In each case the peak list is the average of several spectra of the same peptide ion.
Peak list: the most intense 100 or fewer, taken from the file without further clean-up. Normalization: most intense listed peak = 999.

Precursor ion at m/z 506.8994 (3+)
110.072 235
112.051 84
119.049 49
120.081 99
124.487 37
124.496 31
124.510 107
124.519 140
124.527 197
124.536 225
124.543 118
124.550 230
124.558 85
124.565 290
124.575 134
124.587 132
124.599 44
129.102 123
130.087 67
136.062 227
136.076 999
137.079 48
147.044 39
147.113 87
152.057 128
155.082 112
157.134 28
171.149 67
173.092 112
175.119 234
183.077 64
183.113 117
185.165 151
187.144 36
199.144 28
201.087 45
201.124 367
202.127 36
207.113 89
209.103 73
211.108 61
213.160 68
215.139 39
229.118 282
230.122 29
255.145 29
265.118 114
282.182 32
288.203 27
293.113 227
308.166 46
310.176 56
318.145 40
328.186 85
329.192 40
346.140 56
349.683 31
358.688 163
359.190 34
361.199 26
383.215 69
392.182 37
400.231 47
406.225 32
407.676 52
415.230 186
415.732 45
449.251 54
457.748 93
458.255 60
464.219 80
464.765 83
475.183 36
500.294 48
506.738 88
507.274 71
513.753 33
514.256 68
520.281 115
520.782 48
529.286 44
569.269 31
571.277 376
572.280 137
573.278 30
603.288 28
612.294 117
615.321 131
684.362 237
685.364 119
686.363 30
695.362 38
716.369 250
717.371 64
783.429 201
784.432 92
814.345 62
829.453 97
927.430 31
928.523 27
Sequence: EAYEVLTDS[Phospho]QKR
Reliability: secure
Modified residues: phosphorylation on S9 | Formula: C61H100N17O26P | Bond coverage: 5 of 11 | Protein: Chaperone protein DnaJ (dnaJ, P08622) | Position in protein: 52-63 | Residues the ladder does not order: E1-A2, Y3-E4, T7-K11
Fragment ions: 136.076 is Imm-Y, 137.079 is Imm-Y 13C, 173.092 is a2, 175.119 is y1, 183.077 is b2-18, 201.087 is b2, 308.166 is y5-98^2, 346.140 is b3-18, 358.688 is y6-98^2, 359.190 is y6-98^2 13C, 392.182 is YEV internal, 407.676 is y6^2, 415.230 is y7-98^2, 415.732 is y7-98^2 13C, 464.219 is y7^2, 464.765 is y8-98^2, 475.183 is b4-18, 500.294 is y4-98, 513.753 is y8^2, 529.286 is y9-98^2, 569.269 is y9-18^2, 615.321 is y5-98, 716.369 is y6-98, 717.371 is y6-98 13C, 814.345 is y6, 829.453 is y7-98, 927.430 is y7, 928.523 is y8-98

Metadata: The material is from Escherichia coli. Acquired with HCD fragmentation.